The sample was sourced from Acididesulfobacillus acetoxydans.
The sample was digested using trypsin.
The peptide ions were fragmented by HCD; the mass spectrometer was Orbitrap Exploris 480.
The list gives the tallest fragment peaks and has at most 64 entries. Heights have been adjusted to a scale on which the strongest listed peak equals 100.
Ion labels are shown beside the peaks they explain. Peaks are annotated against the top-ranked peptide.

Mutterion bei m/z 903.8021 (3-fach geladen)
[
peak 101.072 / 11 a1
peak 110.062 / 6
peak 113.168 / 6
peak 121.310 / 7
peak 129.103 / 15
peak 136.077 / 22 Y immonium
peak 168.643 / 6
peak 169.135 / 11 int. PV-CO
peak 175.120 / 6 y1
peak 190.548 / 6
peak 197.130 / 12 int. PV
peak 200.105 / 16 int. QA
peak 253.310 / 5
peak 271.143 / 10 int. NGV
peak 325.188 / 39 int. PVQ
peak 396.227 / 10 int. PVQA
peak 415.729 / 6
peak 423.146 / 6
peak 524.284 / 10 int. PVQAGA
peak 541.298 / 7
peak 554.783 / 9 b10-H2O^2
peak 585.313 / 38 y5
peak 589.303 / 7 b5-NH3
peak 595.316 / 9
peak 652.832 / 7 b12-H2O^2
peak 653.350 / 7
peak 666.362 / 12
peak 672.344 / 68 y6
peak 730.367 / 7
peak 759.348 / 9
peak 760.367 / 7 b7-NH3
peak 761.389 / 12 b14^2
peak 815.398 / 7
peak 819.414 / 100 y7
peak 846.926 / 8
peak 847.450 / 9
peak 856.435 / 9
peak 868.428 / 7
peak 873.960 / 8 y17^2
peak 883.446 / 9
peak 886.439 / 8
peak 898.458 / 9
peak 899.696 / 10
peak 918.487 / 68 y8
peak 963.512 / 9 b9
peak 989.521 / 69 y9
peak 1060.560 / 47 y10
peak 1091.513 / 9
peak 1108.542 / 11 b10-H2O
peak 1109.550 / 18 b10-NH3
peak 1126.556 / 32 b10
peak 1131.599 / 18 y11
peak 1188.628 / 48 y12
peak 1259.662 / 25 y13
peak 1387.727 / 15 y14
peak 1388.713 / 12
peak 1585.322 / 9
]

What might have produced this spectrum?
1. QTTKFNGVSYPVQAGAAAVFSPQGQR, probability 0.99

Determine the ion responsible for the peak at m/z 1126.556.
What appears at m/z 1126.556 is b10, namely the first 10 residues (QTTKFNGVSY), charge 1+.

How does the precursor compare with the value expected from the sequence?
The calculated value is m/z 903.7963, and the resulting error is +6.4 ppm.

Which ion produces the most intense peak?
Ion y7 is the peak at m/z 819.414: the last 7 residues (FSPQGQR), charge 1+.